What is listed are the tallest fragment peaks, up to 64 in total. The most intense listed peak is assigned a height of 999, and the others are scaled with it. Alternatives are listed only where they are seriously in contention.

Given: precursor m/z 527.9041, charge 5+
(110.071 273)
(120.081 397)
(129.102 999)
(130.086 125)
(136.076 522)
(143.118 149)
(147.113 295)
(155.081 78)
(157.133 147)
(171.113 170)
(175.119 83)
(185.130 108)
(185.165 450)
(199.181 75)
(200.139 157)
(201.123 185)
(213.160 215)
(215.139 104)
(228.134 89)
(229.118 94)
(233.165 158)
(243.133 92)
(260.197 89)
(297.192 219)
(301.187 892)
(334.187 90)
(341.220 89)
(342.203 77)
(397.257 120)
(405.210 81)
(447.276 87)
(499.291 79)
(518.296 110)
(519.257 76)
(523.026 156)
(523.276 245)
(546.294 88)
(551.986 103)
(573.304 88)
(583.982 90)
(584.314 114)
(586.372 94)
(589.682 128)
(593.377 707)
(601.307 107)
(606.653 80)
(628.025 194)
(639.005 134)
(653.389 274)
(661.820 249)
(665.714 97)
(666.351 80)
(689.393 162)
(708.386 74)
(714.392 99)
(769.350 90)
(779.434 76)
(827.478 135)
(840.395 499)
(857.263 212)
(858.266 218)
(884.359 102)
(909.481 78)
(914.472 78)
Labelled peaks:
y1-H2O+	129.102
Imm-Y	136.076
y1+	147.113
y12++	653.389
y17+++	628.025
y3++	171.113
y19+++	689.393
a2+	157.133
y15++	827.478
y16+++	589.682
y1-NH3+	130.086
y9-NH3++	518.296
b2+	185.130
y15+++	551.986
b14++	714.392
y18+++	665.714
y4++	228.134
y3+	341.220
b5+	499.291
int. LDL	342.203
Plausible peptides:
- IASQVAALDLGYKPGVEAIRKNPPK, 0.99
Modifications: none; Chemical formula: C119H199N33O34; Mass error: -0.6 ppm; Explained intensity: 34%; Residues whose order the peaks leave open: I1-A2, S3-V5, G11-K13, G15-K21

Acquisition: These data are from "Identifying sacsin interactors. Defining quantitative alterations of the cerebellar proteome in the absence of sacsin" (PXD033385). Species in the dataset: Homo sapiens and Mus musculus. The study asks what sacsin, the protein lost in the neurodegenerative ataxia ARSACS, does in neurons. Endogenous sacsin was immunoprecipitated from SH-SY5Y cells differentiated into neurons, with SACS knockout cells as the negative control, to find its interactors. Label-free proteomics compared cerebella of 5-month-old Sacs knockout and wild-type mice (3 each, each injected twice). Peptides were generated by digestion with trypsin. Fragment ions were generated by HCD.